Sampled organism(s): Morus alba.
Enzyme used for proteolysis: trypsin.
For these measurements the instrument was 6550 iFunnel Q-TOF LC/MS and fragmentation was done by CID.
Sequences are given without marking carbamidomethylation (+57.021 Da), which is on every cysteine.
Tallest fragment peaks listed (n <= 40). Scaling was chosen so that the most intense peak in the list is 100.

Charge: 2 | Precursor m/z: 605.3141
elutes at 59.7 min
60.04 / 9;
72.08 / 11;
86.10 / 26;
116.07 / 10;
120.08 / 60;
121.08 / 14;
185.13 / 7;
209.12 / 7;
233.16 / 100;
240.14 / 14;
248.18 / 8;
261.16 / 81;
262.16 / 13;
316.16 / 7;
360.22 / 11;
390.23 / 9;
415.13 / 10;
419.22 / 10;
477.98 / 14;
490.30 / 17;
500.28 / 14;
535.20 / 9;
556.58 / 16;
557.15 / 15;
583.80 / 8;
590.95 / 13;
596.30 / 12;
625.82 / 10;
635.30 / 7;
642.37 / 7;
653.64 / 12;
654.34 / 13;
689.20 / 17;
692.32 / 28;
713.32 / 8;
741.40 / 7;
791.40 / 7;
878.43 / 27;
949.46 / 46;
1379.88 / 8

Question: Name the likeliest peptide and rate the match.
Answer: FLASVGMDELK
Confidence in the match: almost certain

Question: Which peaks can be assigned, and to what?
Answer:
72.08 → V immonium
86.10 → L/I immonium
120.08 → F immonium
121.08 → F immonium iso1
233.16 → a2
261.16 → b2
419.22 → b4
500.28 → b5-H2O
596.30 → p-H2O²⁺
635.30 → y5
692.32 → y6
791.40 → y7
878.43 → y8
949.46 → y9

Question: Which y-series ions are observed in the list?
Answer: y5, y6, y7, y8 and y9.

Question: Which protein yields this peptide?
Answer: Pleckstrin homology domain-containing family A member 8 (L484_027137, W9SBM5, Morus notabilis), residues 193 to 203.

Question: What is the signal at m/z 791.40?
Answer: Assignment for m/z 791.40: y7, i.e. the last 7 residues (VGMDELK), charge 1+.

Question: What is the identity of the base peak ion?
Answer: Peak at m/z 233.16, assigned a2: the first 2 residues (FL), charge 1+, minus CO.